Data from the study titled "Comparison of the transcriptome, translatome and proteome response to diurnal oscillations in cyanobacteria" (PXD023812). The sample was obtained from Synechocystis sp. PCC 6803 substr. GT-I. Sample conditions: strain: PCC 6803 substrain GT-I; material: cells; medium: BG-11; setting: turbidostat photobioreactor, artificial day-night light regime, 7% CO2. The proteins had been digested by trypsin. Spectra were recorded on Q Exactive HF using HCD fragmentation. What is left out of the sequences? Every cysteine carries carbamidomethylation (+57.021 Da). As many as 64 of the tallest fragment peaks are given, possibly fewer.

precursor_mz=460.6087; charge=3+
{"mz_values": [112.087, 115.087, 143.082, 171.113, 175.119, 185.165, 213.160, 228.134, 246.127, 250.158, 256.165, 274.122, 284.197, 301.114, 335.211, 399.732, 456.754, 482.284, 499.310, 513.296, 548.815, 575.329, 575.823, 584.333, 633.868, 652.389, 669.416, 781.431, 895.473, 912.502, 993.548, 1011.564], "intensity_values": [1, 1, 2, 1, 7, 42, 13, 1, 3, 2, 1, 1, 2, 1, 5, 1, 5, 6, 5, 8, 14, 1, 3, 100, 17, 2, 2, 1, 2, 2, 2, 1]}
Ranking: {"LVAALNEGIPARR": 0.99}
Molecular formula: C60H106N20O17
Calculated monoisotopic mass: 1378.8045 Da
Matched intensity: 97%
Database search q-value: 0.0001
Source protein: Ribosome-binding ATPase YchF (ychF, P73886)
Location: 167-179
Protein's organism: Synechocystis sp.
Measured neutral mass: 1378.804 Da
Fragment matches:
| m/z | ion |
|---|---|
| 175.119 | y1 +R |
| 499.310 | y4 +PAR |
| 250.158 | y4++ |
| 669.416 | y6 +GI |
| 335.211 | y6++ |
| 399.732 | y7++ +E |
| 912.502 | y8 +N |
| 456.754 | y8++ |
| 513.296 | y9++ +L |
| 548.815 | y10++ +A |
| 584.333 | y11++ +A |
| 633.868 | y12++ +V |
| 213.160 | b2 +LV |
| 284.197 | b3 +A |
| 482.284 | y4-NH3 |
| 652.389 | y6-NH3 |
| 781.431 | y7-NH3 |
| 895.473 | y8-NH3 |
| 575.329 | y11-H2O++ |
| 575.823 | y11-NH3++ |
| 185.165 | a2 |
| 115.087 | AA-CO internal |
| 143.082 | AA internal |
| 171.113 | VA internal |
| 228.134 | LN internal |
| 256.165 | AAL internal |
| 301.114 | NEG internal |
| 112.087 | R-NH3 immonium |